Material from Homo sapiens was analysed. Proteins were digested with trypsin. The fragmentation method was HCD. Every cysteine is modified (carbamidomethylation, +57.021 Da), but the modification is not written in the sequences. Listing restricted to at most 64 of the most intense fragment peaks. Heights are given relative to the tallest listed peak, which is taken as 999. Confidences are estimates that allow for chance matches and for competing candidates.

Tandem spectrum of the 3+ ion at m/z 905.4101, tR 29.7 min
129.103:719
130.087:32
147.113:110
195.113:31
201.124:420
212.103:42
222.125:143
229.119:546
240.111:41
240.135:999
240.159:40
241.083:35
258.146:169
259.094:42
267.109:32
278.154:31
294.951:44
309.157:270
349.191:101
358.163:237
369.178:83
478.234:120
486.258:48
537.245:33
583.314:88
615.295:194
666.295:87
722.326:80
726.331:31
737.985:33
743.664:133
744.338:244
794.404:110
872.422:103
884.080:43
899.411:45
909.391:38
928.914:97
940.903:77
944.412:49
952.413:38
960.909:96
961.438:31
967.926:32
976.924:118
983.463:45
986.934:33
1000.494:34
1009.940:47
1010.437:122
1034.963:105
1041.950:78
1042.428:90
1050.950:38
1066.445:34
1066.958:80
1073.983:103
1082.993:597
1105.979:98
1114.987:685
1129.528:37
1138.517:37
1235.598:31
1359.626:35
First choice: VEEKPPNPMEGM[Oxidation]TEEQKEHEAMK (0.55); else VEEKPPNPM[Oxidation]EGMTEEQKEHEAMK (0.45)
The doubt is over which residue is modified.
Protein: Chaperone Ric-8A (RIC8A, Q9NPQ8)
Position in protein: 460-482
Organism: Homo sapiens
Neutral mass: 2713.208 Da
Assigned peaks (first sequence): {"internal EK-H2O": 240.135, "y1-H2O": 129.103, "y19++": 1114.987, "y19-CH4SO++": 1082.993, "b2": 229.119, "a2": 201.124, "internal PPN": 309.157, "y6": 744.338, "b3": 358.163, "y5": 615.295, "internal EK": 258.146, "y4": 478.234, "y1": 147.113, "b7": 794.404, "y7": 872.422, "y3": 349.191, "y19-H2O++": 1105.979, "y16-CH4SO++": 928.914, "y16++": 960.909, "b5": 583.314, "internal PPNPME": 666.295, "b18-NH3++": 1041.950, "b4": 486.258, "y8-NH3": 983.463, "p-H2O+++": 899.411, "p-CH4SO+++": 884.080, "internal PN": 212.103, "internal EE": 259.094, "y16-NH3++": 952.413, "y9": 1129.528, "internal EE-H2O": 241.083, "y11": 1359.626, "y8": 1000.494, "y1-NH3": 130.087, "internal EH": 267.109, "internal PP": 195.113, "y6-H2O": 726.331, "y2": 278.154}